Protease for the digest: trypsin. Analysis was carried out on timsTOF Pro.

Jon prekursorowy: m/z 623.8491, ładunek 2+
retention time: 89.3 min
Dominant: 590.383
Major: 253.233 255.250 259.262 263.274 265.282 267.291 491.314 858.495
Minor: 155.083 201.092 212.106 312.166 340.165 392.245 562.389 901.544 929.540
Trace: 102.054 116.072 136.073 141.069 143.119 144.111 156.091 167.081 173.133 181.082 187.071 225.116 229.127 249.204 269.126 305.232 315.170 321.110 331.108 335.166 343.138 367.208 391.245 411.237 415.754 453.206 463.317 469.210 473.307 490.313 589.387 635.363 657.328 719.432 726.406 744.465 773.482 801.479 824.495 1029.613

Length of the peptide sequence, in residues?
Its length is 11 residues.

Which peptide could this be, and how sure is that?
[TMTpro]-SVVPGGGAVEA
Probability: 0.99

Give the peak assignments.
- y8, 657.328
- b1, 392.245
- b2, 491.314
- b3, 590.383
- b5, 744.465
- b6, 801.479
- b7, 858.495
- b8, 929.540
- b2-H2O, 473.307
- a2, 463.317
- a3, 562.389
- a6, 773.482
- a8, 901.544
- int. PGGG, 269.126
- imm(E), 102.054

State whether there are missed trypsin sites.
No missed cleavages.

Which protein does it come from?
T-complex protein 1 subunit alpha (TCP1, P18279), residues 407 to 417.